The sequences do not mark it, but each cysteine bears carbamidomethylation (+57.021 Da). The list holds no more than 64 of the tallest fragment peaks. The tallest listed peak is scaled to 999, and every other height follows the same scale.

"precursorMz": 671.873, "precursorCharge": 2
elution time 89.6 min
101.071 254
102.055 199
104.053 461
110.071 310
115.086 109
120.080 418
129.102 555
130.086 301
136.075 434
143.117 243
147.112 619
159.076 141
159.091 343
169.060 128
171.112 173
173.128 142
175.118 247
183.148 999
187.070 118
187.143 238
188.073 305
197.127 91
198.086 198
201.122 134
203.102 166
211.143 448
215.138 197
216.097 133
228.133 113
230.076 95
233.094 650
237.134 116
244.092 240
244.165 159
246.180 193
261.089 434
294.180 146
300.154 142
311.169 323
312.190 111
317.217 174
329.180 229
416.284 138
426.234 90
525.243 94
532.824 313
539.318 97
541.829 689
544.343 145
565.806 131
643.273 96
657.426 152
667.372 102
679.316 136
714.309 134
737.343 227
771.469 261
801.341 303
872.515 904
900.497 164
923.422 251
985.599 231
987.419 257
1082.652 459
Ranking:
#1 MEPLTNLQVAVK (very strong)
Modifications: none | Calculated mass: 1341.7326 Da | Share of listed intensity explained: 50% | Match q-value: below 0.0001 | Species: Sparus aurata | Order taken from the database: M1-E2
Peak labels:
- Q immonium, 101.071
- E immonium, 102.055
- M immonium, 104.053
- y1-H2O, 129.102
- y1-NH3, 130.086
- y1, 147.112
- a2, 233.094
- y2, 246.180
- b2, 261.089
- PLT-H2O internal, 294.180
- LTN-H2O internal, 311.169
- PLT internal, 312.190
- y3, 317.217
- LTN internal, 329.180
- y4, 416.284
- PLTN internal, 426.234
- y10-H2O^2+, 532.824
- PLTNL internal, 539.318
- y10^2+, 541.829
- y5, 544.343
- y6, 657.426
- PLTNLQ internal, 667.372
- y7, 771.469
- y8, 872.515
- y9, 985.599
- y10, 1082.652

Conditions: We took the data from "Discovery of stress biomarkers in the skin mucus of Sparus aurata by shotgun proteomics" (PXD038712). Derived from Sparus aurata. Enzyme used for proteolysis: trypsin. The experiment used Q Exactive as its mass spectrometer.